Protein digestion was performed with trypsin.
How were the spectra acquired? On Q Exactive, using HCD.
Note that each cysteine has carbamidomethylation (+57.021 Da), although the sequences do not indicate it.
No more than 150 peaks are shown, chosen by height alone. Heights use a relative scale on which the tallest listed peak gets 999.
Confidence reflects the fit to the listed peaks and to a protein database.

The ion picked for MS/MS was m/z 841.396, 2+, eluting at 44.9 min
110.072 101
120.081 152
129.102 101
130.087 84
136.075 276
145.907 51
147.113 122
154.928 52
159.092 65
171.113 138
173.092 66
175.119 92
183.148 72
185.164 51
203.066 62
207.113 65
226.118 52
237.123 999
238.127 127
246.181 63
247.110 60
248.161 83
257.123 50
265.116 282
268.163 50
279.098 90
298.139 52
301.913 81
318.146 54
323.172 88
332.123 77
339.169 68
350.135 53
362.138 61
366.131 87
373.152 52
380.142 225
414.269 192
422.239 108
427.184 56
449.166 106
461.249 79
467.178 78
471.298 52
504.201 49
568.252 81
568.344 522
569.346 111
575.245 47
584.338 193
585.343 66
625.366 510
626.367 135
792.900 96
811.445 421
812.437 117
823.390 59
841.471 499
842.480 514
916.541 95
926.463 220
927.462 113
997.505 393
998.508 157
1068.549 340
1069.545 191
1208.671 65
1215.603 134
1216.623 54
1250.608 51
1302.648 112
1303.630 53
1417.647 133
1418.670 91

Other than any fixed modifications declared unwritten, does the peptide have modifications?
Modifications to report: none.

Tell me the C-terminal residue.
Residue: lysine (K).

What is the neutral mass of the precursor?
1680.777 Da, the result of (m/z minus 1.00728) times 2.

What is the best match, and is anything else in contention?
TYDSFAADWGPGPAVK
Assignment confidence: 99%
Runners-up: none close

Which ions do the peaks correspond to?
- F immonium, 120.081
- y1-H2O, 129.102
- y1-NH3, 130.087
- Y immonium, 136.075
- y1, 147.113
- W immonium, 159.092
- int(AV), 171.113
- int(DS), 203.066
- int(GPA), 226.118
- a2, 237.123
- a2+i, 238.127
- y2, 246.181
- b2-H2O, 247.110
- b2, 265.116
- int(PAV), 268.163
- int(YD), 279.098
- int(PGPA), 323.172
- int(DSF-H2O), 332.123
- int(DSF), 350.135
- b3-H2O, 362.138
- int(YDS), 366.131
- int(ADW), 373.152
- b3, 380.142
- y4, 414.269
- int(PGPAV), 422.239
- b4-H2O, 449.166
- b4, 467.178
- y5, 471.298
- y6, 568.344
- y6+i, 569.346
- y7, 625.366
- y7+i, 626.367
- y8, 811.445
- y9, 926.463
- y9+i, 927.462
- y10, 997.505
- y10+i, 998.508
- y11, 1068.549
- y11+i, 1069.545
- y12, 1215.603
- y13, 1302.648
- y14, 1417.647